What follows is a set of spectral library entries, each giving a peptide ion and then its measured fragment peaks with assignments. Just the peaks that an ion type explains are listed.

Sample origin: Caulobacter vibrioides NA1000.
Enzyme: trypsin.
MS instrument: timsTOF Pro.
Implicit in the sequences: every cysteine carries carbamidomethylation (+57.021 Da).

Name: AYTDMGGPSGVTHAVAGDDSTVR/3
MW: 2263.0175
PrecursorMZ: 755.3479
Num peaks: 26
235.1071 5 b2
310.1525 4 THA internal
336.1558 13 b3
380.1457 9 YTD internal
451.1833 17 b4
554.2250 13 a5
577.2968 11 y5
582.2279 16 b5
614.8038 6 y12(2+)
639.2468 10 b6
677.3094 3 y21(3+)
696.2718 8 b7
722.8192 5 b15(2+)
723.3259 6 b15(2+) iso1
736.3735 4 y15(2+)
749.3383 31 y7
820.3788 15 y8
919.4494 22 y9
964.9340 46 y20(2+)
990.4880 13 y10
1568.7634 43 y16
1625.7874 49 y17
1682.8076 100 y18
1813.8529 70 y19
2029.9263 82 y21
2264.0310 43 p
Certainty: 0.99

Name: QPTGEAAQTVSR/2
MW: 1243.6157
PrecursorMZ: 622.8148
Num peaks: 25
262.1501 15 y2
288.1159 17 TGE internal
359.1579 11 TGEA internal
361.2166 13 y3
367.1609 25 b4-NH3
462.2659 44 y4
496.2032 56 b5-NH3
510.2597 9 y10(2+)
558.7853 11 y11(2+)
559.2889 12 y11(2+) iso1
567.2375 39 b6-NH3
572.3102 8 y5-H2O
573.2927 7 y5-NH3
590.3249 61 y5
638.2764 14 b7-NH3
644.3417 9 y6-NH3
661.3608 88 y6
714.3855 7 y7-H2O
715.3722 8 y7-NH3
732.3970 100 y7
861.4367 18 y8
918.4588 31 y9
1001.4955 19 y10-H2O
1019.5079 29 y10
1244.6204 50 p
Certainty: 0.99